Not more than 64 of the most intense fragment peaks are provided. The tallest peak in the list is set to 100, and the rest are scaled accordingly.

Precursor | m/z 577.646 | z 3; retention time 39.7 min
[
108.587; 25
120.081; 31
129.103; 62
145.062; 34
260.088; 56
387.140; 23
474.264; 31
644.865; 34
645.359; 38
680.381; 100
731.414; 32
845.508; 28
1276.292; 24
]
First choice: SGDIAGAMALLKEIGER (90%)
PTMs: none; Monoisotopic mass: 1729.9033 Da; Explained intensity: 30%; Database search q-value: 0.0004
Assignments: 474.264 [y4], 731.414 [y6], 145.062 [b2], 260.088 [b3]

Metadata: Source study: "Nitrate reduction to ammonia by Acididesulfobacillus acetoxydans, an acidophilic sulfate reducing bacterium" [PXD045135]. The biological source of the sample is Acididesulfobacillus acetoxydans. Sample details: strain: DSM 29876; material: cells; medium: anoxic basal medium with glycerol and yeast extract; time: mid-exponential phase; treatment: nitrate as electron acceptor (20 mM nitrate). For digestion, trypsin was used. Data were collected with HCD fragmentation on Orbitrap Exploris 480.